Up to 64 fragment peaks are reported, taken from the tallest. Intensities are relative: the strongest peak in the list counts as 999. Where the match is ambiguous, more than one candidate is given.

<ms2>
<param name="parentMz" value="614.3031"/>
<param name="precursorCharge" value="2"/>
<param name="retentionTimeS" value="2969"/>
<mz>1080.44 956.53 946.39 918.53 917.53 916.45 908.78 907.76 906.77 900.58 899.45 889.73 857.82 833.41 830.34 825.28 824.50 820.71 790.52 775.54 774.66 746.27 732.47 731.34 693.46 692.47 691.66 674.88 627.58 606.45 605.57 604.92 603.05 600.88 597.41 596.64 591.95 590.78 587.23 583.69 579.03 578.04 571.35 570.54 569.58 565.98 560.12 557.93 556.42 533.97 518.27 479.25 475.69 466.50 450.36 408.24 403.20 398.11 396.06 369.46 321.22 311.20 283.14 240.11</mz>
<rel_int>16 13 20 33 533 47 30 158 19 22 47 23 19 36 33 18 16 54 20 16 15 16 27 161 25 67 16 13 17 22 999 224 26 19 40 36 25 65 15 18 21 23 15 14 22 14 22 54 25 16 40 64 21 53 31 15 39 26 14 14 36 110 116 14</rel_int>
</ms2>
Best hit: FYSVNVDYSK[Label:13C(6)]
Chance of being right: 0.99
Mods: a heavy SILAC label on K10 | Chemical formula: C51[13C]6H80N12O18 | Theoretical neutral mass: 1226.5915 Da | Matched intensity: 60% | Bonds covered: 5 of 9 | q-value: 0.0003 | Taxon: Mus musculus | Observed mass: 1226.592 Da
Interpreted peaks:
a2 283.14
b2 311.20
b3 398.11
y3 403.20
b4-H2O 479.25
y4 518.27
precursor-H2O++ 605.57
b6-H2O 692.47
y6 731.34
y6 isotope 732.47
y7 830.34
y8-H2O 899.45
y8-H2O isotope 900.58
y8 917.53
y8 isotope 918.53

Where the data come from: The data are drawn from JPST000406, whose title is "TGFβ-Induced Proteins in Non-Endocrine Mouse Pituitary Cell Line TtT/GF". Sample source (organism): Mus musculus. Sample details: strain: TtT/GF; material: cultured cells; silac mix: vehicle (light) and SB431542 TGFβ receptor I inhibitor (heavy); fraction: fraction 11. Enzymatic digestion was performed using trypsin. The instrument used was LTQ Orbitrap. Fragment tolerance: 0.5 m/z.